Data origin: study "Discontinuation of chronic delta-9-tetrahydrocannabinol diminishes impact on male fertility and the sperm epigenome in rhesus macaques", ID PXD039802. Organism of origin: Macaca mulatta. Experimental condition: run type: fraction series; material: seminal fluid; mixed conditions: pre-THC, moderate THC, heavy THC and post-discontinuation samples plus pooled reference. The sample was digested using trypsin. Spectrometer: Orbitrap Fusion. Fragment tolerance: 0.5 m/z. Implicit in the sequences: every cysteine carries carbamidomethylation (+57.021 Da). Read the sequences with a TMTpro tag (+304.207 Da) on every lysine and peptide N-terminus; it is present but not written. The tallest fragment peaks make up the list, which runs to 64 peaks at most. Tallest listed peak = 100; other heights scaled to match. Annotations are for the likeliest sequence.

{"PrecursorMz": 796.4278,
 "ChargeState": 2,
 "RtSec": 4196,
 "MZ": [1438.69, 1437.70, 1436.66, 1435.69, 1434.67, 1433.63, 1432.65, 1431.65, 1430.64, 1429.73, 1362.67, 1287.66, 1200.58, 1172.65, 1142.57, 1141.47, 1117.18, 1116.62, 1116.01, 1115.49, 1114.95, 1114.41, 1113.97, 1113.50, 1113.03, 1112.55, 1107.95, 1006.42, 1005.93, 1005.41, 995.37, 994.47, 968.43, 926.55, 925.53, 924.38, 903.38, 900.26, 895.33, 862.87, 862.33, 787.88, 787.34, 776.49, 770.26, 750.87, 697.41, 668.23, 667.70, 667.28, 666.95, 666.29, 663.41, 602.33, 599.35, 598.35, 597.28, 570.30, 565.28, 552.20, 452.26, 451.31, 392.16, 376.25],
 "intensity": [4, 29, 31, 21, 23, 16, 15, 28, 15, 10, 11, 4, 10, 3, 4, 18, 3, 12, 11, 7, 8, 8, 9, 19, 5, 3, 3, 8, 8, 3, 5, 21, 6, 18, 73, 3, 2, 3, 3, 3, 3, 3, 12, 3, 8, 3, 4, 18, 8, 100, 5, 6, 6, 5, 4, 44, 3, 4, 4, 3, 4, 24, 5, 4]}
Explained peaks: 392.16 b1+; 451.31 y1+; 452.26 y1+ isotope; 552.20 b2+; 598.35 y2+; 599.35 y2+ isotope; 667.28 b3+; 697.41 y3+; 776.49 y4-H2O+; 787.34 precursor-H2O++; 895.33 b5+; 925.53 y5+; 926.55 y5+ isotope; 994.47 b6+; 995.37 b6+ isotope; 1113.50 a7+; 1141.47 b7+; 1142.57 b7+ isotope; 1200.58 y7+
Assignment: SCDMPVFK (confidence 0.99)
PTMs: only the fixed ones
Theoretical neutral mass: 1590.8395 Da
Error: +1.0 ppm
Intensity explained: 48%
Measured neutral mass: 1590.841 Da
Residues whose order the peaks leave open: M4-P5